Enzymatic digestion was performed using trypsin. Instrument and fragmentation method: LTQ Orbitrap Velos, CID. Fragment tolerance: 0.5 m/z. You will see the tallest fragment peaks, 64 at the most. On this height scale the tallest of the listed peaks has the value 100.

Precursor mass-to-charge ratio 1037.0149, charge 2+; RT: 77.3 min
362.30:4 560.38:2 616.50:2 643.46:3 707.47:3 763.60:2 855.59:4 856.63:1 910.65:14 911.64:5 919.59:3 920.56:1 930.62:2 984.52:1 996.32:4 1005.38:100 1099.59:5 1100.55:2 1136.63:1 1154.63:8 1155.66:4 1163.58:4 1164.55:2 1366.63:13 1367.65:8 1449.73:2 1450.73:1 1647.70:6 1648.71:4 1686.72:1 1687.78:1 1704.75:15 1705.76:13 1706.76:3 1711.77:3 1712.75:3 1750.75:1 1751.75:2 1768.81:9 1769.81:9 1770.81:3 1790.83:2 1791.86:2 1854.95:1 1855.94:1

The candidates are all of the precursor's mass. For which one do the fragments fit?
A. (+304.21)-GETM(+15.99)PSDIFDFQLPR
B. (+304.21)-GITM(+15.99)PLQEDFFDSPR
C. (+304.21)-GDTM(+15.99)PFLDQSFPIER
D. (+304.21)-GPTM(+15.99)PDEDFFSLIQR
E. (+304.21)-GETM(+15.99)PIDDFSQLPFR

The answer is D.

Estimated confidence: confident, 99%
Peak labels:
362.30 b1
560.38 b3
616.50 y5
707.47 b4
910.65 y7
911.64 y7 13C
919.59 b6
920.56 b6 13C
1136.63 y9-H2O
1154.63 y9
1155.66 y9 13C
1163.58 b8
1164.55 b8 13C
1366.63 y11
1367.65 y11 13C
1711.77 y14
1712.75 y14 13C